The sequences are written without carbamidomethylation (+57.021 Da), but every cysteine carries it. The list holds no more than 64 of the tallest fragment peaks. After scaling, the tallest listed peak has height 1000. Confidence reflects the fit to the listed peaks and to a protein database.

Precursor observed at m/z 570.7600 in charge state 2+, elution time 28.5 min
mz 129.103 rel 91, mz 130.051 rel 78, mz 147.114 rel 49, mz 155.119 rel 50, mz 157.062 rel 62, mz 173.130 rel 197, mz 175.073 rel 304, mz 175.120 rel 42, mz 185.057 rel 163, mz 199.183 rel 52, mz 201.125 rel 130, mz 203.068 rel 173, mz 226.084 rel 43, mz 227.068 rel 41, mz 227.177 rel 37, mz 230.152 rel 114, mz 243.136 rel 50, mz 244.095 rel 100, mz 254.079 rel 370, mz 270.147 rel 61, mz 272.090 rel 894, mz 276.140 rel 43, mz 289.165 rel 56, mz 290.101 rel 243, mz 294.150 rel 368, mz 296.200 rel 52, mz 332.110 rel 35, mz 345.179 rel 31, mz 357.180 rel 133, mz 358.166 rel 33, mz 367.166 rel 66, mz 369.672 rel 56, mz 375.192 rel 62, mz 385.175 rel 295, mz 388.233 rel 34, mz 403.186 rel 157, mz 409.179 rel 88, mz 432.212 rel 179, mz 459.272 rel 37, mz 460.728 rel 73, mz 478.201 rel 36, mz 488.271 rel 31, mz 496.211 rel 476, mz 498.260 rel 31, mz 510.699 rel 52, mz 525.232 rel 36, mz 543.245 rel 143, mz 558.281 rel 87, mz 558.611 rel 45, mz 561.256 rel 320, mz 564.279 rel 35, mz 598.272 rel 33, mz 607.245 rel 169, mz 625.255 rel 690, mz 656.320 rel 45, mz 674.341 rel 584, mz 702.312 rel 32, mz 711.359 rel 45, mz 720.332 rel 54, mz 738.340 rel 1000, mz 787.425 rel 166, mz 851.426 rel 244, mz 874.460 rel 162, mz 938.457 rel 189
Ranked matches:
- DSSLLESDM[Oxidation]K	0.90
Modifications: oxidation on M9
Elemental formula: C45H77N11O21S
Error: +3.4 ppm
Cleavages seen: 8 of 9
Explained peaks: 147.114 (y1 +K), 294.150 (y2 +M[Oxidation]), 409.179 (y3 +D), 496.211 (y4 +S), 625.255 (y5 +E), 738.340 (y6 +L), 369.672 (y6^2+), 851.426 (y7 +L), 938.457 (y8 +S), 203.068 (b2 +DS), 290.101 (b3 +S), 403.186 (b4 +L), 129.103 (y1-H2O), 230.152 (y2-CH4SO), 276.140 (y2-H2O), 345.179 (y3-CH4SO), 432.212 (y4-CH4SO), 478.201 (y4-H2O), 561.256 (y5-CH4SO), 607.245 (y5-H2O), 674.341 (y6-CH4SO), 720.332 (y6-H2O), 787.425 (y7-CH4SO), 874.460 (y8-CH4SO), 460.728 (y8-H2O^2+), 185.057 (b2-H2O), 272.090 (b3-H2O), 385.175 (b4-H2O), 498.260 (b5-H2O), 175.073 (a2), 375.192 (a4), 173.130 (int(SL-CO)), 199.183 (int(LL-CO)), 201.125 (int(SL)), 227.177 (int(LL)), 243.136 (int(LE)), 332.110 (int(ESD))

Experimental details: Sample source (organism): Homo sapiens. Protein digestion was performed with trypsin. Fragmentation: HCD.